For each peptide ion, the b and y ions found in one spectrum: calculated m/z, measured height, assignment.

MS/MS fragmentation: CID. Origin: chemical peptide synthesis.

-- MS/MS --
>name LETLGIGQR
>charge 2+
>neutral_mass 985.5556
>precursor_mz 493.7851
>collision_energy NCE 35
m/z | rel_int | label
--- | --- | ---
175.119 | 0.028 | y1+
237.145 | 0.003 | y4++
243.134 | 0.390 | b2+
265.656 | 0.001 | y5++
303.178 | 0.055 | y2+
322.198 | 0.010 | y6++
344.182 | 0.179 | b3+
360.199 | 0.582 | y3+
372.722 | 0.111 | y7++
437.243 | 0.042 | y8++
457.266 | 0.133 | b4+
473.283 | 0.152 | y4+
514.287 | 0.058 | b5+
530.305 | 0.768 | y5+
627.371 | 0.211 | b6+
643.389 | 0.226 | y6+
684.393 | 0.029 | b7+
744.436 | 1.000 | y7+
812.451 | 0.036 | b8+
873.479 | 0.035 | y8+

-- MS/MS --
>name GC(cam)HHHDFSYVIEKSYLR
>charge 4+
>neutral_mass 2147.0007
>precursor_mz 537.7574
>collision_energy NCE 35
m/z | rel_int | label
--- | --- | ---
175.119 | 0.109 | y1+
178.063 | 0.010 | b3++
210.417 | 0.028 | b5+++
218.059 | 0.047 | b2+
226.137 | 0.051 | y3++
265.817 | 0.023 | y6+++
288.203 | 0.075 | y2+
303.512 | 0.061 | y7+++
315.122 | 0.122 | b5++
333.700 | 0.096 | y5++
336.534 | 0.037 | y8+++
355.118 | 0.137 | b3+
372.635 | 0.308 | b6++
381.147 | 0.071 | b9+++
390.889 | 0.115 | y9+++
398.222 | 0.044 | y6++
414.170 | 0.064 | b10+++
419.899 | 0.114 | y10+++
446.169 | 0.263 | b7++
451.266 | 0.285 | y3+
454.764 | 0.218 | y7++
489.685 | 0.146 | b8++
492.177 | 0.224 | b4+
504.298 | 0.190 | y8++
507.265 | 0.153 | y12+++
538.298 | 0.007 | y4+
552.951 | 0.457 | y13+++
566.588 | 0.087 | b14+++
571.217 | 0.414 | b9++
585.830 | 0.196 | y9++
598.637 | 0.296 | y14+++
620.751 | 1.000 | b10++
620.942 | 1.000 | b15+++
629.236 | 0.478 | b5+
629.346 | 0.478 | y10++
644.323 | 0.868 | y15+++
658.637 | 0.148 | b16+++
666.393 | 0.304 | y5+
677.293 | 0.299 | b11++
697.667 | 0.046 | y16+++
702.880 | 0.676 | y11++
741.815 | 0.269 | b12++
744.263 | 0.049 | b6+
760.393 | 0.344 | y12++
795.436 | 0.219 | y6+
805.862 | 0.060 | b13++
828.923 | 0.179 | y13++
849.378 | 0.023 | b14++
891.331 | 0.039 | b7+
897.452 | 0.027 | y14++
908.520 | 0.073 | y7+
930.910 | 0.033 | b15++
978.364 | 0.029 | b8+
987.452 | 0.008 | b16++
1007.588 | 0.029 | y8+
1141.427 | 0.012 | b9+
1240.495 | 0.037 | b10+
1353.579 | 0.005 | b11+

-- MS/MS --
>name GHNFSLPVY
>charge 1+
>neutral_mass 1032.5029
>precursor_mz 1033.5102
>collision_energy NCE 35
m/z | rel_int | label
--- | --- | ---
309.131 | 0.009 | b3+
378.202 | 0.047 | y3+
456.199 | 0.065 | b4+
491.286 | 0.067 | y4+
543.231 | 0.035 | b5+
578.318 | 0.041 | y5+
656.315 | 1.000 | b6+
725.387 | 0.047 | y6+
753.368 | 0.282 | b7+
839.430 | 0.016 | y7+
852.436 | 0.772 | b8+
976.489 | 0.001 | y8+

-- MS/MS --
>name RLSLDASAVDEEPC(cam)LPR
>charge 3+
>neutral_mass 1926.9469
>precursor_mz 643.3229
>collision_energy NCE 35
m/z | rel_int | label
--- | --- | ---
193.132 | 0.001 | y3++
270.192 | 0.008 | b2+
272.172 | 0.370 | y2+
273.147 | 0.056 | y4++
293.171 | 0.003 | b5++
321.673 | 0.303 | y5++
357.224 | 0.011 | b3+
372.206 | 0.036 | b7++
385.256 | 0.076 | y3+
386.195 | 0.055 | y6++
407.725 | 0.064 | b8++
450.716 | 0.025 | y7++
457.259 | 0.168 | b9++
470.309 | 0.028 | b4+
508.229 | 0.106 | y8++
514.772 | 0.193 | b10++
545.286 | 0.081 | y4+
557.763 | 0.144 | y9++
579.293 | 0.447 | b11++
585.336 | 0.107 | b5+
593.282 | 0.029 | y10++
636.798 | 0.009 | y11++
642.339 | 0.002 | y5+
656.373 | 0.076 | b6+
672.317 | 0.012 | y12++
692.341 | 0.021 | b13++
729.830 | 0.034 | y13++
743.405 | 0.086 | b7+
771.382 | 0.256 | y6+
772.357 | 0.188 | b14++
786.372 | 0.025 | y14++
814.442 | 0.333 | b8+
828.898 | 1.000 | b15++
829.888 | 0.315 | y15++
877.425 | 0.047 | b16++
886.430 | 0.011 | y16++
900.424 | 0.123 | y7+
913.510 | 0.360 | b9+
1015.451 | 0.179 | y8+
1028.537 | 0.102 | b10+
1114.520 | 0.022 | y9+
1157.580 | 0.052 | b11+
1185.557 | 0.001 | y10+
1286.622 | 0.106 | b12+

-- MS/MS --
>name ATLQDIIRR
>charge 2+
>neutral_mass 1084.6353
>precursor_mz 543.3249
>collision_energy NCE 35
m/z | rel_int | label
--- | --- | ---
173.092 | 0.056 | b2+
175.119 | 0.594 | y1+
279.198 | 0.670 | y4++
286.176 | 0.032 | b3+
331.220 | 0.075 | y2+
336.711 | 0.128 | y5++
400.741 | 0.167 | y6++
414.235 | 0.103 | b4+
444.304 | 0.153 | y3+
456.269 | 0.033 | b8++
457.283 | 0.561 | y7++
507.806 | 0.310 | y8++
529.262 | 0.380 | b5+
557.388 | 1.000 | y4+
642.346 | 0.075 | b6+
672.415 | 0.199 | y5+
755.430 | 0.030 | b7+
800.474 | 0.073 | y6+
911.531 | 0.750 | b8+
913.558 | 0.039 | y7+
1014.605 | 0.001 | y8+

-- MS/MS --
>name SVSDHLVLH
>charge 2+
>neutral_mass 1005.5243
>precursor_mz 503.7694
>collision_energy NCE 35
m/z | rel_int | label
--- | --- | ---
156.077 | 0.360 | y1+
187.108 | 0.134 | b2+
241.160 | 0.001 | y4++
269.161 | 0.185 | y2+
274.140 | 0.019 | b3+
309.690 | 0.079 | y5++
320.158 | 0.006 | b6++
367.203 | 0.041 | y6++
368.229 | 0.124 | y3+
389.167 | 0.048 | b4+
410.719 | 1.000 | y7++
426.235 | 0.028 | b8++
460.253 | 0.128 | y8++
481.313 | 0.212 | y4+
526.226 | 0.068 | b5+
618.372 | 0.154 | y5+
639.310 | 0.105 | b6+
733.399 | 0.076 | y6+
738.378 | 0.269 | b7+
820.431 | 0.519 | y7+
851.462 | 0.649 | b8+

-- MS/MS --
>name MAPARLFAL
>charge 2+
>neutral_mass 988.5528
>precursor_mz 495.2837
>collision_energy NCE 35
m/z | rel_int | label
--- | --- | ---
203.085 | 0.072 | b2+
203.139 | 0.072 | y2+
300.138 | 0.003 | b3+
310.200 | 0.001 | y5++
350.207 | 0.006 | y3+
371.175 | 0.004 | b4+
394.218 | 1.000 | b7++
394.245 | 1.000 | y7++
429.736 | 0.132 | b8++
429.763 | 0.132 | y8++
463.292 | 0.007 | y4+
527.276 | 0.010 | b5+
619.393 | 0.006 | y5+
640.360 | 0.012 | b6+
690.430 | 0.008 | y6+
787.428 | 0.220 | b7+
787.482 | 0.220 | y7+
858.465 | 0.028 | b8+
858.520 | 0.028 | y8+

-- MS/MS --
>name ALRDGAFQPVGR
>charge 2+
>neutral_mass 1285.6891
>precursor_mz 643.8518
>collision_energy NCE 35
m/z | rel_int | label
--- | --- | ---
185.128 | 0.011 | b2+
232.140 | 0.039 | y2+
331.209 | 0.022 | y3+
341.230 | 0.141 | b3+
352.198 | 0.026 | y6++
366.195 | 0.018 | b7++
416.227 | 0.015 | y8++
428.262 | 0.443 | y4+
430.225 | 0.043 | b8++
456.257 | 0.574 | b4+
478.751 | 0.070 | b9++
513.278 | 0.076 | b5+
528.285 | 0.032 | b10++
551.791 | 0.105 | y10++
556.320 | 0.170 | y5+
584.315 | 0.067 | b6+
608.333 | 0.060 | y11++
703.389 | 0.240 | y6+
731.383 | 0.141 | b7+
774.426 | 0.089 | y7+
831.447 | 1.000 | y8+
859.442 | 0.701 | b8+
946.474 | 0.449 | y9+
956.495 | 0.025 | b9+
1055.563 | 0.146 | b10+
1102.575 | 0.001 | y10+
1112.585 | 0.166 | b11+

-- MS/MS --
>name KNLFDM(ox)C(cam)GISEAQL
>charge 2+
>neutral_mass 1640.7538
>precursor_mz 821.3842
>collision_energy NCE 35
m/z | rel_int | label
--- | --- | ---
243.145 | 0.033 | b2+
260.160 | 0.037 | y2+
331.198 | 0.045 | y3+
356.229 | 0.024 | b3+
460.240 | 0.031 | y4+
463.199 | 0.019 | b7++
503.298 | 0.074 | b4+
547.272 | 0.154 | y5+
548.252 | 0.037 | b9++
618.325 | 0.115 | b5+
656.289 | 0.115 | b11++
660.356 | 0.064 | y6+
691.808 | 0.244 | b12++
717.378 | 0.050 | y7+
755.837 | 1.000 | b13++
765.360 | 0.188 | b6+